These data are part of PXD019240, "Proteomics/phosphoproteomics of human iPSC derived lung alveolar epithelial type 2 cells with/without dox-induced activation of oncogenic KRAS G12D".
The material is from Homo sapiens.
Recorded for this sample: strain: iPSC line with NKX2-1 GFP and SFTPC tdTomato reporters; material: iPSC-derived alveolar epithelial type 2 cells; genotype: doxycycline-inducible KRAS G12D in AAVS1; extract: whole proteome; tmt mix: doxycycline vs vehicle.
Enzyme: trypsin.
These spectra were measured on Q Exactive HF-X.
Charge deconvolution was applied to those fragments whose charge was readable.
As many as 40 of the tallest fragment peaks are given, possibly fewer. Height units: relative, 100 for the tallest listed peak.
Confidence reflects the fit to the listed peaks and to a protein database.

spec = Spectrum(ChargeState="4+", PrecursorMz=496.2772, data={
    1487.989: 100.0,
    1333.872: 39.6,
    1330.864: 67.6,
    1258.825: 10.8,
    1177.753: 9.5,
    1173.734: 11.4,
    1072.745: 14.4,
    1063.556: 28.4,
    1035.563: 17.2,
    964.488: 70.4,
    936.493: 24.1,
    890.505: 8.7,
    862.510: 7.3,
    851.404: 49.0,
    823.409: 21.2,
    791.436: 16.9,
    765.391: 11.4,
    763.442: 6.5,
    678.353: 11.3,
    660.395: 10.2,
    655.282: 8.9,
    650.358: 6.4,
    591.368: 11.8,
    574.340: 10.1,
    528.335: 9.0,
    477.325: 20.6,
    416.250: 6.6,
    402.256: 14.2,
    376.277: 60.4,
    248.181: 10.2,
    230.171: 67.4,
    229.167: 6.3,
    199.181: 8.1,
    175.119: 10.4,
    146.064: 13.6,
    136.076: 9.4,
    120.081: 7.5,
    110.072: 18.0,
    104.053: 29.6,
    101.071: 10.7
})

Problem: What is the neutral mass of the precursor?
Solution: 1981.080 Da, found by subtracting 1.00728 from the m/z and multiplying the difference by 4.

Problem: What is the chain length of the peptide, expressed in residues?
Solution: 15 residues.

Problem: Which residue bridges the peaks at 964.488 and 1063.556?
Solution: Gap: 99.068 | Match: valine (V) | Residue mass: 99.068

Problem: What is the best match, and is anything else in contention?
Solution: [+42.0106]-MMGHRPVLVLSQNTK[+229.1629]
Chance of being right: 99%

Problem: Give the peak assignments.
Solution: Imm-Q = 101.071 | Imm-M = 104.053 | Imm-H = 110.072 | a1 = 146.064 | tag ion = 230.171 | y1 = 376.277 | y2 = 477.325 | y3-17 = 574.340 | y3 = 591.368 | b5 = 655.282 | a7 = 823.409 | b7 = 851.404 | a8 = 936.493 | b8 = 964.488 | a9 = 1035.563 | b9 = 1063.556

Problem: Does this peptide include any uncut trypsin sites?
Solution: Zero.

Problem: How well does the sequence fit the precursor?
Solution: That is an error of -0.4 ppm, since the calculated m/z is 496.2774.